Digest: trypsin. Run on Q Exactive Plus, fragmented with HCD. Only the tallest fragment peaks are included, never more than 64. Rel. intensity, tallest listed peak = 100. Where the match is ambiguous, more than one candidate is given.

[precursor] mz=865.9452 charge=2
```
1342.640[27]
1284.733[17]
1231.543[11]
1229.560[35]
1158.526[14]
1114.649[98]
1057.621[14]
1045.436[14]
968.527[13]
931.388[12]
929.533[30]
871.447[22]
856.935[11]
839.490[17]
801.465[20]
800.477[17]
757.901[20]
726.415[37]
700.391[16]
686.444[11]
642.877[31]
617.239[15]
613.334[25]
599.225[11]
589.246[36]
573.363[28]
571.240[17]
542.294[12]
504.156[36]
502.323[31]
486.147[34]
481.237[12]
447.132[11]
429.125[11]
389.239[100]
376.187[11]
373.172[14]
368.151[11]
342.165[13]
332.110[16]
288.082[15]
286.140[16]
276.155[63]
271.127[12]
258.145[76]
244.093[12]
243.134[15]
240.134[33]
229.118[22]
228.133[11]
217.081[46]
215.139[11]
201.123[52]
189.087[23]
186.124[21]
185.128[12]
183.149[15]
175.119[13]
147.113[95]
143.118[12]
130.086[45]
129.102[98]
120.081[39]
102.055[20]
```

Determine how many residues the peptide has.
It contains 16 residues.

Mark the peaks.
{"y1": 147.113, "y2": 276.155, "y3": 389.239, "y4": 502.323, "y5": 573.363, "y6": 686.444, "y7": 800.477, "y8": 929.533, "y9": 1057.621, "y10": 1114.649, "y12": 1284.733, "y12^2+": 642.877, "y13^2+": 700.391, "y14^2+": 757.901, "b2": 217.081, "b3": 332.110, "b4": 447.132, "b5": 504.156, "b6": 617.239, "b9": 931.388, "b10": 1045.436, "b11": 1158.526, "b12": 1229.560, "b13": 1342.640, "y1-H2O": 129.102, "y1-NH3": 130.086, "y2-H2O": 258.145, "b4-H2O": 429.125, "b5-H2O": 486.147, "b6-H2O": 599.225, "a2": 189.087, "a6": 589.246, "p-H2O^2+": 856.935, "internal-LA": 185.128, "internal-GK": 186.124, "internal-LE-CO": 215.139, "internal-NL": 228.133, "internal-LE": 243.134, "internal-EN": 244.093, "internal-DGI": 286.140, "internal-DDG": 288.082, "Imm-E": 102.055}

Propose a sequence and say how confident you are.
SEDDGIGKENLAILEK 0.99

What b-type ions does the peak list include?
b2, b3, b4, b5, b6, b9, b10, b11, b12 and b13.